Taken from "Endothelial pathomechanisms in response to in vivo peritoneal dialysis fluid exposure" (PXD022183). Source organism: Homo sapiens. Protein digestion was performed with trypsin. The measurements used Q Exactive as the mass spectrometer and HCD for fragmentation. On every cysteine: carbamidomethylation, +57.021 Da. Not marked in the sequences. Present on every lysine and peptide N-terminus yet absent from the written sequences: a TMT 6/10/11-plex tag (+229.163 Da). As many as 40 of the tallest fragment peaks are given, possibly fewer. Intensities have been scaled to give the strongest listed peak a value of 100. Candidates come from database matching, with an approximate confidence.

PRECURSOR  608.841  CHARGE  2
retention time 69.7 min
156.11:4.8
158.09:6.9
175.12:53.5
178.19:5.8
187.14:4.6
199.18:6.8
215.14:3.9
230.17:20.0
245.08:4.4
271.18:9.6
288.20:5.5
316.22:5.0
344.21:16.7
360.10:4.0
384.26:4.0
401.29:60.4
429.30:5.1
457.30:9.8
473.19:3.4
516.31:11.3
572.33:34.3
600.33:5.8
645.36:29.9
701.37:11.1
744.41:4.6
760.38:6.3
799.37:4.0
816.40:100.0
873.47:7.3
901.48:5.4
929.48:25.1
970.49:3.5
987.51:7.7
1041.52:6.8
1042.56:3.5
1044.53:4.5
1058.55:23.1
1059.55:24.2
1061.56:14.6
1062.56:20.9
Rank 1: NLDEDLIR
Estimated confidence: 95%
Also possible: none in contention
Molecular formula: C49[13C]4H90N13[15N]O18; Calculated mass: 1215.6662 Da; Matched intensity: 77%; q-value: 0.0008; Measured neutral mass: 1215.667 Da; Order not shown by the fragments: none
Ions assigned: 816.40 b5, 401.29 y3, 175.12 y1, 572.33 b3, 645.36 y5, 929.48 b6, 230.17 cleaved tag, 344.21 b1, 516.31 y4, 701.37 b4, 457.30 b2, 271.18 y2-NH3, 873.47 y7, 158.09 y1-NH3, 760.38 y6, 600.33 p-NH3^2+, 288.20 y2, 901.48 a6, 429.30 a2, 316.22 a1, 245.08 internal DE, 799.37 b5-NH3, 360.10 internal DED, 384.26 y3-NH3, 1042.56 b7, 473.19 internal LDED